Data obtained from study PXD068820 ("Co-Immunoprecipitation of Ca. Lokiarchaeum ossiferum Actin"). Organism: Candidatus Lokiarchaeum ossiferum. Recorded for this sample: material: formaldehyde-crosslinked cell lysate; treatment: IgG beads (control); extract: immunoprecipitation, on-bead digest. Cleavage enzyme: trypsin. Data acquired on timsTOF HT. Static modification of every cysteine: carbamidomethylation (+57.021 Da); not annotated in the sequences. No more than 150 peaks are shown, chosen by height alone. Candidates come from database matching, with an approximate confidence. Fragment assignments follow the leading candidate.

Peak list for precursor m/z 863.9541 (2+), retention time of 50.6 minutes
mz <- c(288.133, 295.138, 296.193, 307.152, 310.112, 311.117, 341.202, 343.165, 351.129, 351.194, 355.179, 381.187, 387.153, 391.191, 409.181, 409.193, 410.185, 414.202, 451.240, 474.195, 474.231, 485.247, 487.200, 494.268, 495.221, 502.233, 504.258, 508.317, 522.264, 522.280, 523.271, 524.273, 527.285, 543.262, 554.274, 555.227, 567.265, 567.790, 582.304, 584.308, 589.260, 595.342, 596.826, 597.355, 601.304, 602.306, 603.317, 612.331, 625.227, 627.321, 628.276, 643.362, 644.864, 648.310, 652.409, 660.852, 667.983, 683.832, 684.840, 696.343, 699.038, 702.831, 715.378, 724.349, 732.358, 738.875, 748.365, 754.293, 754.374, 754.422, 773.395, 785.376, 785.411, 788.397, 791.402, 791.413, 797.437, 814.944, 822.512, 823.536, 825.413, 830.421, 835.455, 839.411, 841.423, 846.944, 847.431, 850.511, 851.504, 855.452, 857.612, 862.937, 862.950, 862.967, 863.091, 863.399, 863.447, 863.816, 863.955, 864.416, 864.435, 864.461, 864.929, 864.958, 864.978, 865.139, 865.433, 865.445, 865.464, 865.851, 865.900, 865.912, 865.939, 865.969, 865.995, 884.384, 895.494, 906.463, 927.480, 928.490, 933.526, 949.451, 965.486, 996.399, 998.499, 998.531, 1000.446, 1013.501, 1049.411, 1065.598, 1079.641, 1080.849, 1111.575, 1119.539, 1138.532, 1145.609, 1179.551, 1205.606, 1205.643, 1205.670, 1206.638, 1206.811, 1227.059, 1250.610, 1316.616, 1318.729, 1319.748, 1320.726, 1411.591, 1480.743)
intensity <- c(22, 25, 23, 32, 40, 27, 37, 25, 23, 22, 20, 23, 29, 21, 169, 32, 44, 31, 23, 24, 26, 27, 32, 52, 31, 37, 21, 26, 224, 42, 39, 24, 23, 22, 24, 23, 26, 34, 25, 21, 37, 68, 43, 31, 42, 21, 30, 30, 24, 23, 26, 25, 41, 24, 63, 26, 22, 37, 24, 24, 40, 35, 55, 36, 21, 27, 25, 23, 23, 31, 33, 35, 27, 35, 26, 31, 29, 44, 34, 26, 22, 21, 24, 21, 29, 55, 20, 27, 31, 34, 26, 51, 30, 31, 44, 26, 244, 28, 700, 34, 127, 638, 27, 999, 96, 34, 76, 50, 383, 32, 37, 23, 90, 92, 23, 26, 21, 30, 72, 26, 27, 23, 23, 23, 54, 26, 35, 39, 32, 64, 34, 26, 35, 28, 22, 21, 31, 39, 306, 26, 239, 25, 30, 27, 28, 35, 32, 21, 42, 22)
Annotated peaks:
| m/z | ion |
|---|---|
| 595.342 | y5 |
| 850.511 | y8 +AAI |
| 1205.643 | y11 +PEE |
| 603.317 | y11^2 |
| 1318.729 | y12 +I |
| 835.455 | y15^2 +HDV |
| 310.112 | b3 +GHD |
| 409.181 | b4 +V |
| 522.264 | b5 +I |
| 748.365 | b7 +PE |
| 683.832 | b13^2 |
| 504.258 | b5-H2O |
| 601.304 | b6-H2O |
| 381.187 | a4 |
| 494.268 | a5 |
| 855.452 | parent-NH3^2 |
| 863.955 | parent^2 |
| 410.185 | b4+i |
| 523.271 | b5+i |
| 524.273 | b5+2i |
| 602.306 | b6-H2O+i |
| 864.461 | parent^2+i |
| 864.958 | parent^2+2i |
| 1206.638 | y11+i |
Best hit: GHDVIPEEAAIAYLTK
Match confidence: confident
Molecular formula: C78H123N19O25; Calculated mass: 1725.8938 Da; Intensity explained: 45%; Observed mass: 1725.894 Da; Order taken from the database: H2-D3, P6-E7, A9-I11, A12-Y13, L14-K16